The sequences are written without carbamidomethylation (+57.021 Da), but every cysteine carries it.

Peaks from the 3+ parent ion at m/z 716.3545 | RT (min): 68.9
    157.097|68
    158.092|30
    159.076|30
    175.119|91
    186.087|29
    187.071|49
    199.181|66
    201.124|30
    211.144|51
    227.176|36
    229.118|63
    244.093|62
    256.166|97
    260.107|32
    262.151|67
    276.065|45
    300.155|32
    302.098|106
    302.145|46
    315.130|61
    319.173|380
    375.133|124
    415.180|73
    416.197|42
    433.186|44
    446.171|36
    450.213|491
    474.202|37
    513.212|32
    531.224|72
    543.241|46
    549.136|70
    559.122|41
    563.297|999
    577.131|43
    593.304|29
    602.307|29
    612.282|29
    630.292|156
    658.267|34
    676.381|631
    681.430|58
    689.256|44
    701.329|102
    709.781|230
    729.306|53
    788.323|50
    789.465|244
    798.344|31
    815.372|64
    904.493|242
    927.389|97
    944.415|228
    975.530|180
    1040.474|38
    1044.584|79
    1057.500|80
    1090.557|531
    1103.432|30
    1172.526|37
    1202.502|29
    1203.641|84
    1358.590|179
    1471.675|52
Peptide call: GVVCDVANEIDADLIIMGSR 99%
Modifications: only the fixed ones; Formula: C89H151N25O32S2; Monoisotopic mass: 2146.0398 Da; Share of listed intensity explained: 87%; Bonds covered: 18 of 19; Protein's organism: Synechocystis sp.; Residues the ladder does not order: G1-V2
Fragment annotation:
    157.097|68 b2
    158.092|30 y1-NH3
    159.076|30 internal DA-CO
    175.119|91 y1
    186.087|29 internal AN
    187.071|49 internal DA
    199.181|66 internal LI-CO
    201.124|30 internal ID-CO
    211.144|51 ?
    227.176|36 internal LI
    229.118|63 internal ID
    244.093|62 internal NE
    256.166|97 b3
    260.107|32 internal VC
    262.151|67 y2
    276.065|45 internal CD
    300.155|32 internal IDA
    302.098|106 internal DAD
    302.145|46 y3-NH3
    315.130|61 internal ANE
    319.173|380 y3
    375.133|124 internal VCD
    415.180|73 internal IDAD
    416.197|42 b4
    433.186|44 y4-NH3
    446.171|36 internal CDVA
    450.213|491 y4
    474.202|37 internal VVCD
    513.212|32 b5-H2O
    531.224|72 b5
    543.241|46 ?
    549.136|70 ?
    559.122|41 ?
    563.297|999 y5
    577.131|43 ?
    593.304|29 ?
    602.307|29 ?
    612.282|29 b6-H2O
    630.292|156 b6
    658.267|34 ?
    676.381|631 y6
    681.430|58 ?
    689.256|44 ?
    701.329|102 b7
    709.781|230 ?
    729.306|53 ?
    788.323|50 ?
    789.465|244 y7
    798.344|31 b8-NH3
    815.372|64 b8
    904.493|242 y8
    927.389|97 b9-NH3
    944.415|228 b9
    975.530|180 y9
    1040.474|38 b10-NH3
    1044.584|79 ?
    1057.500|80 b10
    1090.557|531 y10
    1103.432|30 ?
    1172.526|37 b11
    1202.502|29 ?
    1203.641|84 y11
    1358.590|179 b13
    1471.675|52 b14

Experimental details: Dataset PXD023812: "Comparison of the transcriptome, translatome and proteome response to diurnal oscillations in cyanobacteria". Species: Synechocystis sp. PCC 6803 substr. GT-I. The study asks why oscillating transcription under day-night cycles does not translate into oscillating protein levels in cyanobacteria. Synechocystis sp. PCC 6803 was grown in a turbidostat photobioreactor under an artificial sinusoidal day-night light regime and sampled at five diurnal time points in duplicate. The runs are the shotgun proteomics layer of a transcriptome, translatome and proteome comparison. Conditions of this sample: strain: PCC 6803 substrain GT-I; material: cells; medium: BG-11; setting: turbidostat photobioreactor, artificial day-night light regime, 7% CO2. Proteins were digested with trypsin. The instrument was Q Exactive HF, and the fragmentation method was HCD.